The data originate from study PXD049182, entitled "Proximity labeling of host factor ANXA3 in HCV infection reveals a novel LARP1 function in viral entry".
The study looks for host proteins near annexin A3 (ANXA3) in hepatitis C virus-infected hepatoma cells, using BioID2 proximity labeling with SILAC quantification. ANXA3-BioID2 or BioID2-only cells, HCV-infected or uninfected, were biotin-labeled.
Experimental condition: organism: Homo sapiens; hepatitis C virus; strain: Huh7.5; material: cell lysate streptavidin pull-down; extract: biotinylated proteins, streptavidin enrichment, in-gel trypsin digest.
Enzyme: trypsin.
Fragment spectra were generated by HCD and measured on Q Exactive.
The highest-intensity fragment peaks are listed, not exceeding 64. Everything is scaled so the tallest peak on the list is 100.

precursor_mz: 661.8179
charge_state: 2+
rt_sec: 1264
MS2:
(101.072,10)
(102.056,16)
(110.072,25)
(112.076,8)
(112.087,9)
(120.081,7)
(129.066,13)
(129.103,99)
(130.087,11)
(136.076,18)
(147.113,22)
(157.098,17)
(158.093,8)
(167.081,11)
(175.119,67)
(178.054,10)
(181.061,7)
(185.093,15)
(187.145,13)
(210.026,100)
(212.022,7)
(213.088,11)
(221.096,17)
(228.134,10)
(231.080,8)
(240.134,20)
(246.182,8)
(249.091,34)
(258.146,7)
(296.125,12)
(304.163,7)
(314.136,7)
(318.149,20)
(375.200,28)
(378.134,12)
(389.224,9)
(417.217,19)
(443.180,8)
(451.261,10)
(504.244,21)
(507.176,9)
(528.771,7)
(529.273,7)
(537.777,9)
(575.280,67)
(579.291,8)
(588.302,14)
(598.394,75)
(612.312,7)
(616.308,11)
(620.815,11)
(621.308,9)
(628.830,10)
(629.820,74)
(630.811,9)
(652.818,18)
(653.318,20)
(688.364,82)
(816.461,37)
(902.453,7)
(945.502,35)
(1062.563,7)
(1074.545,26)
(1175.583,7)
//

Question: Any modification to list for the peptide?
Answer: Yes. Present: oxidation on M1.

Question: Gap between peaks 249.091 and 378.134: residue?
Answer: That is a gap of 129.043, so it matches glutamate (E) (residue mass 129.043).

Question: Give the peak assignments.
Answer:
y1 +R: 175.119
y2 +E: 304.163
y3 +A: 375.200
y4 +E: 504.244
y5 +A: 575.280
y6 +L: 688.364
y7 +K: 816.461
y8 +E: 945.502
y9 +E: 1074.545
y9++: 537.777
y10 +T: 1175.583
y10++: 588.302
b2 +M[Oxidation]T: 249.091
b3 +E: 378.134
b4 +E: 507.176
y1-NH3: 158.093
y9-H2O++: 528.771
y10-H2O++: 579.291
b2-CH4SO: 185.093
b2-H2O: 231.080
b3-CH4SO: 314.136
b4-CH4SO: 443.180
a2: 221.096
precursor-CH4SO++: 629.820
precursor-H2O++: 652.818
imm. E: 102.056
imm. R-NH3: 112.087
y9-H2O++ isotope: 529.273
precursor-H2O++ isotope: 653.318

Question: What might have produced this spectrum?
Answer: M[Oxidation]TEEKLAEAER
Est. probability: 0.99

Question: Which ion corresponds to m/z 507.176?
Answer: m/z 507.176 corresponds to b4, i.e. the first 4 residues (MTEE), charge 1+.

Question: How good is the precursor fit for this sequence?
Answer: Computed m/z 661.8165, giving +2.2 ppm error.

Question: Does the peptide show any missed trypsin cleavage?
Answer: Count: 1. Location: after K5.

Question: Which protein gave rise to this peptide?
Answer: DNA topoisomerase 2-alpha (TOP2A, P11388, Homo sapiens), residues 972 to 982.